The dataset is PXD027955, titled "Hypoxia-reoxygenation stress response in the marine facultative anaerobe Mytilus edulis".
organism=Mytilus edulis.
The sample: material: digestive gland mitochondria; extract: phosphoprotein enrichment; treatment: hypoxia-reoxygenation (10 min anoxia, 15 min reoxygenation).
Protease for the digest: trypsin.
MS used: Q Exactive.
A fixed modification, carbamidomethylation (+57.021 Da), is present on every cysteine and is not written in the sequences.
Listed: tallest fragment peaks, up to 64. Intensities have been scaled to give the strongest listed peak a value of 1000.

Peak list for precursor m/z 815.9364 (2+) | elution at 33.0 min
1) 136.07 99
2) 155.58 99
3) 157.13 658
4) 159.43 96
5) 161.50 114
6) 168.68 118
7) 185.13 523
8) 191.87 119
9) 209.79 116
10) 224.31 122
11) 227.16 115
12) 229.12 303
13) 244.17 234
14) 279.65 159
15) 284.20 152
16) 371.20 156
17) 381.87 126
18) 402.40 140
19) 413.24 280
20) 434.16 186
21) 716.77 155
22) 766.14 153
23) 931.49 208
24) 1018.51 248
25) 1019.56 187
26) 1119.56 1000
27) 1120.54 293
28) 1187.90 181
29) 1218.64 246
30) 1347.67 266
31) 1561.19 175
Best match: AIVEVTSSNEQTKPK
Confidence: 0.99
Elemental formula: C69H119N19O26
Theoretical neutral mass: 1629.8574 Da
Precursor mass error: +0.5 ppm
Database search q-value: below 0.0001
Source protein: WH2 domain-containing protein (MEDL_45279, A0A8S3TMY7)
Protein's organism: Mytilus edulis
Residues the ladder does not order: A1-I2, S8-K13, P14-K15
Identified fragments:
157.13 → a2
185.13 → b2
229.12 → int(VE)
244.17 → y2
284.20 → b3
413.24 → b4
931.49 → y8
1018.51 → y9
1119.56 → y10
1218.64 → y11
1347.67 → y12